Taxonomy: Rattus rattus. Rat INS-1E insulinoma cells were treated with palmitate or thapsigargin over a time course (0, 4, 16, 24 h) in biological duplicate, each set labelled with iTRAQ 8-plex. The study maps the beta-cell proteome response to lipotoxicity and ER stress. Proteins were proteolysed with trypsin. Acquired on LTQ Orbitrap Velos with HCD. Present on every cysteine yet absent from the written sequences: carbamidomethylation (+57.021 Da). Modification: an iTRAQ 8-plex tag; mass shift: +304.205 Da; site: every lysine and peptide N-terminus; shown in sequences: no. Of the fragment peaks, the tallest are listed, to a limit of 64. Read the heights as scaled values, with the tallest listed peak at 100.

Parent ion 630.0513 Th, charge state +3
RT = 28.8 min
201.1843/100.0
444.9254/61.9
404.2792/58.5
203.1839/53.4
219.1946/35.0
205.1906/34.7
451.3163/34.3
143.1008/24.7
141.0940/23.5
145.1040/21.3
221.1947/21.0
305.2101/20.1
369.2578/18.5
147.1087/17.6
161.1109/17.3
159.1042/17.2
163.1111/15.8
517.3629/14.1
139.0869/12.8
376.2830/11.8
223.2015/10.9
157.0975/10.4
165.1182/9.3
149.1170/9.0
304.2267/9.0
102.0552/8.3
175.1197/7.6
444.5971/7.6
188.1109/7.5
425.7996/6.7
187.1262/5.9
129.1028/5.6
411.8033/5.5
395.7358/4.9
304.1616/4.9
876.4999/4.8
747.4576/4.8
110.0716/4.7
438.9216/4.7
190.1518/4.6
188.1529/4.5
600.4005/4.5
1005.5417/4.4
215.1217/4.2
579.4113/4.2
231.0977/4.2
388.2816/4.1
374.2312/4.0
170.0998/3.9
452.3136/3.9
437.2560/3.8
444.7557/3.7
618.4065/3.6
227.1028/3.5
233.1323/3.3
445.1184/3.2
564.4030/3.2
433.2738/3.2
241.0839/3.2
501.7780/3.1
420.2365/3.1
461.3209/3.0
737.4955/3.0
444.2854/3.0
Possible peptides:
#1 VLTEEEKK (99%)
Modified residues: only the fixed ones; Molecular formula: C63[13C]21H146N19[15N]3O25; Calculated mass: 1887.1445 Da; Explained intensity: 21%; Bonds covered: 7 of 7; Protein: Secretogranin-1 (Chgb, O35314); Precursor neutral mass: 1887.132 Da
Labelled peaks:
201.1843/100.0 = ?
444.9254/61.9 = ?
404.2792/58.5 = b1
203.1839/53.4 = ?
219.1946/35.0 = ?
205.1906/34.7 = ?
451.3163/34.3 = y1
143.1008/24.7 = ?
141.0940/23.5 = ?
145.1040/21.3 = ?
221.1947/21.0 = ?
305.2101/20.1 = whole tag
369.2578/18.5 = ?
147.1087/17.6 = ?
161.1109/17.3 = ?
159.1042/17.2 = ?
163.1111/15.8 = ?
517.3629/14.1 = b2
139.0869/12.8 = ?
376.2830/11.8 = a1
223.2015/10.9 = ?
157.0975/10.4 = ?
165.1182/9.3 = ?
149.1170/9.0 = ?
304.2267/9.0 = ?
102.0552/8.3 = imm. E
175.1197/7.6 = ?
444.5971/7.6 = ?
188.1109/7.5 = ?
425.7996/6.7 = ?
187.1262/5.9 = ?
129.1028/5.6 = ?
411.8033/5.5 = ?
395.7358/4.9 = ?
304.1616/4.9 = ?
876.4999/4.8 = b5
747.4576/4.8 = b4
110.0716/4.7 = ?
438.9216/4.7 = ?
190.1518/4.6 = ?
188.1529/4.5 = ?
600.4005/4.5 = b3-H2O
1005.5417/4.4 = b6
215.1217/4.2 = ?
579.4113/4.2 = ?
231.0977/4.2 = ?
388.2816/4.1 = ?
374.2312/4.0 = ?
170.0998/3.9 = ?
452.3136/3.9 = y1 isotope
437.2560/3.8 = ?
444.7557/3.7 = ?
618.4065/3.6 = b3
227.1028/3.5 = ?
233.1323/3.3 = ?
445.1184/3.2 = ?
564.4030/3.2 = ?
433.2738/3.2 = ?
241.0839/3.2 = ?
501.7780/3.1 = ?
420.2365/3.1 = ?
461.3209/3.0 = ?
737.4955/3.0 = ?
444.2854/3.0 = ?